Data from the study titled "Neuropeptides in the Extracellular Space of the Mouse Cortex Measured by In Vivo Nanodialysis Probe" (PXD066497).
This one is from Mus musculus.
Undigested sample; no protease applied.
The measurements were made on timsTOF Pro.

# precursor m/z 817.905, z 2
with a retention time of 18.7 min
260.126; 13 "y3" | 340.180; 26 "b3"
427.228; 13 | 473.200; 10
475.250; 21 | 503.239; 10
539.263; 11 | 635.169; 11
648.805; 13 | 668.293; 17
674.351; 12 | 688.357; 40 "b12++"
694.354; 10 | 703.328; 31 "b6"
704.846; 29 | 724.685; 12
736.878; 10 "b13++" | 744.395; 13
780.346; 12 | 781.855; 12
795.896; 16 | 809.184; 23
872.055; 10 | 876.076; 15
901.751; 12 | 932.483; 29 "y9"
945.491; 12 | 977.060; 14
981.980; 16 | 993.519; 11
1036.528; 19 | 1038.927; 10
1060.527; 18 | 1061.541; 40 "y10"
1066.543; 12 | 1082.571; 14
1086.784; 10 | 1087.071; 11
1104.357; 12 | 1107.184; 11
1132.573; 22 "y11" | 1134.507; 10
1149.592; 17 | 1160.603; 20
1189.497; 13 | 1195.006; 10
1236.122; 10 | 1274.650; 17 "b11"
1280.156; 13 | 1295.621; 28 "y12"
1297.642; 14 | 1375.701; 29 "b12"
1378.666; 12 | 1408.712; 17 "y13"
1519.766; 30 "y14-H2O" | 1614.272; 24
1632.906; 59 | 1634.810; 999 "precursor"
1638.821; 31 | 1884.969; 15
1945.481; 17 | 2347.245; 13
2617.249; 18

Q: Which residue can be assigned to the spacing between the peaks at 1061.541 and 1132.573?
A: The gap amounts to 71.032; the matching residue is alanine (A) at residue mass 71.037.

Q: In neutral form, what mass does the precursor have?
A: Applying (m/z − 1.00728) × 2 yields 1633.795 Da.

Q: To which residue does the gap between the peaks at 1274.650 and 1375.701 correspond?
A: Delta = 101.051; match: threonine (T) (residue mass 101.048).

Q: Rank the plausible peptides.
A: PELYAELRAKCTPSG
How sure: 0.99

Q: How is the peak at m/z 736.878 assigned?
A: m/z 736.878 is assigned as b13++, that is, the first 13 residues (PELYAELRAKCTP), charge 2+.

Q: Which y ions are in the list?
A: y3, y9, y10, y11, y12 and y13.

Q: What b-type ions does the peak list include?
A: b3, b6, b11, b12 and b13.

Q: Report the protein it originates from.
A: Creatine kinase B-type (Ckb, Q04447), residues 36 to 50.